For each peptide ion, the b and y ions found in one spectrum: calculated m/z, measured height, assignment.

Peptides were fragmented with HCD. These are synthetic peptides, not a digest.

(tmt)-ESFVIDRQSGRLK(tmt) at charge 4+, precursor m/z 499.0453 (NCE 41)
245.184(1) "y2++";
323.234(2) "y3++";
351.745(2) "y4++";
358.563(65) "y7+++";
359.213(24) "b1";
376.276(71) "y1";
395.261(10) "y5++";
396.905(3) "y8+++";
434.600(2) "y9+++";
446.245(65) "b2";
459.290(26) "y6++";
467.623(2) "y10+++";
489.360(38) "y2";
502.274(15) "b11+++";
516.646(3) "y11+++";
537.341(11) "y7++";
538.801(6) "b7++";
539.969(3) "b12+++";
545.656(21) "y12+++";
593.313(100) "b3";
594.854(3) "y8++";
602.830(2) "b8++";
646.346(2) "b9++";
651.396(3) "y9++";
674.857(7) "b10++";
692.382(48) "b4";
700.930(2) "y10++";
774.465(2) "y11++";
805.466(4) "b5";
817.981(4) "y12++";
920.493(11) "b6"

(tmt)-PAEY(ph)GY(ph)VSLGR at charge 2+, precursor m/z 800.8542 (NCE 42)
175.119(100) "y1";
232.140(71) "y2";
327.223(5) "b1";
345.224(25) "y3";
398.260(41) "b2";
432.257(46) "y4";
527.303(52) "b3";
531.325(15) "y5";
770.332(19) "b4";
827.354(42) "b5";
831.376(10) "y7";
1070.383(25) "b6";
1074.406(5) "y8";
1426.589(7) "b10"

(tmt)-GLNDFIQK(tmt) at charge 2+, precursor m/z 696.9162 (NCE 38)
287.192(29) "b1";
376.276(47) "y1";
400.276(20) "b2";
504.334(45) "y2";
514.319(12) "b3";
617.418(20) "y3";
629.346(100) "b4";
764.487(42) "y4";
776.414(36) "b5";
879.514(7) "y5";
889.498(24) "b6";
993.557(11) "y6";
1017.557(17) "b7"

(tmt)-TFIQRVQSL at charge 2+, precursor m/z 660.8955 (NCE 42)
132.102(21) "y1";
219.134(17) "y2";
331.218(49) "b1";
347.193(4) "y3";
438.269(33) "b5++";
478.286(100) "b2";
487.803(5) "b6++";
551.832(11) "b7++";
591.370(92) "b3";
595.348(8) "b8++";
602.362(10) "y5";
719.429(34) "b4";
730.421(14) "y6";
843.505(11) "y7";
875.530(2) "b5";
974.598(2) "b6";
990.573(18) "y8"

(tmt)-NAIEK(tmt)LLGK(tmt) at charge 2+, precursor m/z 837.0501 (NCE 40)
344.213(72) "b1";
376.276(33) "y1";
415.250(100) "b2";
433.297(81) "y2";
507.821(18) "b5++";
508.865(25) "y5++";
528.334(59) "b3";
546.381(57) "y3";
564.363(21) "b6++";
573.387(11) "y6++";
620.905(11) "b7++";
629.929(10) "y7++";
649.416(5) "b8++";
657.377(63) "b4";
659.465(49) "y4";
665.447(14) "y8++";
1014.635(79) "b5";
1016.723(32) "y5";
1127.719(62) "b6";
1145.766(33) "y6";
1240.803(35) "b7";
1258.850(16) "y7";
1297.824(12) "b8";
1329.887(14) "y8"

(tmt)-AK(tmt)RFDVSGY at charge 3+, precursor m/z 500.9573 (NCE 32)
182.081(100) "y1";
239.103(63) "y2";
326.135(13) "y3";
329.736(10) "b2++";
407.787(7) "b3++";
538.834(83) "b5++";
588.369(17) "b6++";
631.885(43) "b7++";
660.395(67) "b8++"

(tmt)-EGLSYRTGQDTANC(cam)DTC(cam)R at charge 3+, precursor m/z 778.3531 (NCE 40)
175.119(68) "y1";
335.150(10) "y2";
359.213(28) "b1";
416.234(23) "b2";
436.197(100) "y3";
468.261(12) "b6++";
529.318(30) "b3";
547.296(5) "b8++";
551.224(10) "y4";
611.325(8) "b9++";
616.350(46) "b4";
668.838(73) "b10++";
711.255(13) "y5";
719.362(15) "b11++";
754.881(15) "b12++";
779.414(19) "b5";
811.902(18) "b13++";
825.298(16) "y6";
891.918(6) "b14++";
896.335(24) "y7";
949.431(35) "b15++";
987.923(14) "y17++";
997.383(56) "y8";
1079.970(7) "b17++";
1112.410(15) "y9";
1297.490(12) "y11";
1398.537(13) "y12"